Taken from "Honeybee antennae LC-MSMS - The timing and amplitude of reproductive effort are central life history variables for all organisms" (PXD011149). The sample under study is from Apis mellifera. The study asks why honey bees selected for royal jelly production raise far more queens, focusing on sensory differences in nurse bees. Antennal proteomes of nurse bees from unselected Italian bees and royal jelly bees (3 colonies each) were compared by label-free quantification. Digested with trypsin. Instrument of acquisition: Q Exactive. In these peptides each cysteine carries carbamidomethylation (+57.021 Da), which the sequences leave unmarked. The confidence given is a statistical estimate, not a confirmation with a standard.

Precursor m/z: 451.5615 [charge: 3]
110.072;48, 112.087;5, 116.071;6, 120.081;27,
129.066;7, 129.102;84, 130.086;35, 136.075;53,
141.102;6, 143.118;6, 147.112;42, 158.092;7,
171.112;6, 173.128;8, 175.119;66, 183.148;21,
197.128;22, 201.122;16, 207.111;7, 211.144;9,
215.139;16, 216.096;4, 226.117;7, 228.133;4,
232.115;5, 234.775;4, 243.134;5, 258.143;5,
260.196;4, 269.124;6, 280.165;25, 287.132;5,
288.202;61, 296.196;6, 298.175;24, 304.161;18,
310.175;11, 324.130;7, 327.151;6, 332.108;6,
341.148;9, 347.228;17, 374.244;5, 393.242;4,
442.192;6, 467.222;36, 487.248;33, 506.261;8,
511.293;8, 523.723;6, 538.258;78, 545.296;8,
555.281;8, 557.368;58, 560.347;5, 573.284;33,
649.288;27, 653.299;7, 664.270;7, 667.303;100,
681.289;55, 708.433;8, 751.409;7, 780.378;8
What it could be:
1. KDESILEAYER, probability 99%
Mods: none | Monoisotopic mass: 1351.6620 Da | Mass error: +0.5 ppm | Cleavages seen: 7 of 10 | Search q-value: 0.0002 | Residues whose order the peaks leave open: K1-D2, E3-I5
Ion assignments:
112.087 immonium R-NH3
136.075 immonium Y
158.092 y1-NH3
175.119 y1
226.117 b2-H2O
287.132 y2-NH3
304.161 y2
332.108 internal DES
442.192 b4-H2O
467.222 y3
538.258 y4
555.281 y9++
573.284 b5
649.288 y5-H2O
667.303 y5
780.378 y6